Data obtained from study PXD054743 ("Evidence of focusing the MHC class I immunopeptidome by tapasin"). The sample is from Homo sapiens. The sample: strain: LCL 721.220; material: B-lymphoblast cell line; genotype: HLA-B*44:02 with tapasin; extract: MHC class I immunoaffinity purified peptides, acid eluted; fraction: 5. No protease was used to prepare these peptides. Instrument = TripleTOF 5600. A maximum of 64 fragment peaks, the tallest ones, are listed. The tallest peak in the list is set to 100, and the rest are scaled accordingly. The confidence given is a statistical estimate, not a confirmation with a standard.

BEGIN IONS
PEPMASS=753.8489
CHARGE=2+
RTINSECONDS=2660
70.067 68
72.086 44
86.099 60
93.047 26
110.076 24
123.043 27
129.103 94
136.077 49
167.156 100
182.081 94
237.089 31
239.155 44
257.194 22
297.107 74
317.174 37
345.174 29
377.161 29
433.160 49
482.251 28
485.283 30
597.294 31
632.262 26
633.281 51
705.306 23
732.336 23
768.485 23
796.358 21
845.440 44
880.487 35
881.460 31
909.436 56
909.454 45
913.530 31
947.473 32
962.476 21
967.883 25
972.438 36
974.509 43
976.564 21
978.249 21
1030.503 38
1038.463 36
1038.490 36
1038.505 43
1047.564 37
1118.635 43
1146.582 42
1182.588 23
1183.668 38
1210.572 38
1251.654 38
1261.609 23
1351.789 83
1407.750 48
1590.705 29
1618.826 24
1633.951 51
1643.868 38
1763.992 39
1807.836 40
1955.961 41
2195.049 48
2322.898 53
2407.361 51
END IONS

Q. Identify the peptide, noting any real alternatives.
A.
1. SEM(+15.99)LRYLETADY: 99%

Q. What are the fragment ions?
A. y1 (182.081), y2 (297.107), immonium Y (136.077), b7 (909.454), b10-64 (1146.582), b10 (1210.572), b8 (1038.490), b11-64 (1261.609), b6 (796.358)

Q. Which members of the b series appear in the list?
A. b6, b7, b8 and b10.

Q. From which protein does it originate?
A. AP-2 complex subunit alpha-1 (AP2A1, O95782), residues 407 to 418.